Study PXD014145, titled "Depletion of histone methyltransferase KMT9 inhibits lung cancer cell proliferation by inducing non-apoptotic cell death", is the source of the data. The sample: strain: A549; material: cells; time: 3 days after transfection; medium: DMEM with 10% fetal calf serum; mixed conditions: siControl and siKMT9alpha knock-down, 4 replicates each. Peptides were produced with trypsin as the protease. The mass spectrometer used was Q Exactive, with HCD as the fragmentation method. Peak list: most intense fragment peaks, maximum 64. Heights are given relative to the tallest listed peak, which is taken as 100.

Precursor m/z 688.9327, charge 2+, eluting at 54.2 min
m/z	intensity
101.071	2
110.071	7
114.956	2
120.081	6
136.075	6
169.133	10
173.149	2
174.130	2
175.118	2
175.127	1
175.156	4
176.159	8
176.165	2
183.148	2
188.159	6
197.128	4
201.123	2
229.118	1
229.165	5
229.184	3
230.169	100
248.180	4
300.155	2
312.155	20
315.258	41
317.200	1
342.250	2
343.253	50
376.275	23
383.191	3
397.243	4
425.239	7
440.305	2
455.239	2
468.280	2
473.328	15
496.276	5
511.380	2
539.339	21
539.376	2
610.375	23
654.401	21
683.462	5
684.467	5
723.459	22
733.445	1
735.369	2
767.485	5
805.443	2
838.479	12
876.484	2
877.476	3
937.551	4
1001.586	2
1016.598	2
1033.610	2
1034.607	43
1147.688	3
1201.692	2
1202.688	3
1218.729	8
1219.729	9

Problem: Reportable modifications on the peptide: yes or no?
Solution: Yes. Present: a TMT 6/10/11-plex tag on the N-terminus and a TMT 6/10/11-plex tag on K8.

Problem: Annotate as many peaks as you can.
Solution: 376.275 is y1 +K[TMT6plex]; 539.339 is y2 +Y; 610.375 is y3 +A; 723.459 is y4 +I; 838.479 is y5 +D; 937.551 is y6 +V; 1034.607 is y7 +P; 343.253 is b1 +[TMT6plex]-L; 440.305 is b2 +P; 539.376 is b3 +V; 654.401 is b4 +D; 767.485 is b5 +I; 1001.586 is b7 +AY; 1016.598 is y7-H2O; 315.258 is a1; 511.380 is a3; 169.133 is PV-CO internal; 197.128 is PV internal; 201.123 is DI-CO internal; 229.118 is DI internal; 300.155 is DIA internal; 312.155 is PVD internal; 425.239 is PVDI internal; 496.276 is PVDIA internal; 136.075 is Imm-Y; 230.169 is cleaved tag

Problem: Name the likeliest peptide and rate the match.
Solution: {"[TMT6plex]-LPVDIAYK[TMT6plex]": "high, 99%"}

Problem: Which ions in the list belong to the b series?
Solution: b1, b2, b3, b4, b5 and b7.

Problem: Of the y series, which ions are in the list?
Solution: y1, y2, y3, y4, y5, y6 and y7.